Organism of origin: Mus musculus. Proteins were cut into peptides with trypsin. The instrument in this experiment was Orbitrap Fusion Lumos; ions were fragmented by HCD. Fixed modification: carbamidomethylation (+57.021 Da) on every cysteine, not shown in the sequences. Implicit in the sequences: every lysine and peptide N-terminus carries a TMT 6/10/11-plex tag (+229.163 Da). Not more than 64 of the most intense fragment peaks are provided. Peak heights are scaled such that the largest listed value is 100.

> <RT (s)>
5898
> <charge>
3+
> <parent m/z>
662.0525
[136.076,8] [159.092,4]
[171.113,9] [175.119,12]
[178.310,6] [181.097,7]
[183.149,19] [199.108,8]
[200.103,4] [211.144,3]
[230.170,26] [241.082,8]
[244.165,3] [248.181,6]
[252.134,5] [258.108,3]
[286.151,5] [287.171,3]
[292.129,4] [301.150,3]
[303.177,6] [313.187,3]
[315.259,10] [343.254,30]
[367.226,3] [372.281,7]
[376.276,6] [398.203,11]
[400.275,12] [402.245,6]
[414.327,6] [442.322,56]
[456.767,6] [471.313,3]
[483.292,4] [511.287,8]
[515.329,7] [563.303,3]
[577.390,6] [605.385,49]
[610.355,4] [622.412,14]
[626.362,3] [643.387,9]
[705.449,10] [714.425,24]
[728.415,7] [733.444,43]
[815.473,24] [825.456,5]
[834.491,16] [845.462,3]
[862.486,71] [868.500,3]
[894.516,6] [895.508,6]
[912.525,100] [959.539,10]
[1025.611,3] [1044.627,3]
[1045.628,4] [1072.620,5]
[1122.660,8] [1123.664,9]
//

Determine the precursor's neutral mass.
Neutral mass: 1983.136 Da; formula: (m/z − 1.00728) × 3.

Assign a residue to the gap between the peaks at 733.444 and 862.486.
The gap equals 129.042 and corresponds to glutamate (E), which has a residue mass of 129.043.

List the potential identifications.
LVYQEPIPTAQLVQR - almost certain

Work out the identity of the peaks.
immonium Y 136.076, internal PT-CO 171.113, y1 175.119, internal PT-H2O 181.097, internal PI-CO 183.149, internal PT 199.108, internal AQ 200.103, internal PI 211.144, whole tag 230.170, internal QE 258.108, y2-NH3 286.151, internal YQ 292.129, internal TAQ 301.150, y2 303.177, internal AQL 313.187, a1 315.259, b1 343.254, internal PTAQ 398.203, y3 402.245, a2 414.327, b2 442.322, y8 2+ 456.767, internal PTAQL 511.287, y4 515.329, a3 577.390, b3 605.385, internal PTAQLV 610.355, y11 2+ 626.362, y5 643.387, a4 705.449, y6 714.425, b4 733.444, y7 815.473, a5 834.491, b5-NH3 845.462, b5 862.486, y8-H2O 894.516, y8 912.525, b6 959.539, y9 1025.611, a7 1044.627, a7 13C 1045.628, b7 1072.620, y10 1122.660, y10 13C 1123.664

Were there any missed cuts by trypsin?
No.

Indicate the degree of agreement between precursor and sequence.
The error is 0.0 ppm relative to the theoretical m/z of 662.0525.

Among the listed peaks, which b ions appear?
b1, b2, b3, b4, b5, b6 and b7.

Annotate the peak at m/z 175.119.
The annotation at m/z 175.119 is y1, which stands for the last residue (R), charge 1+.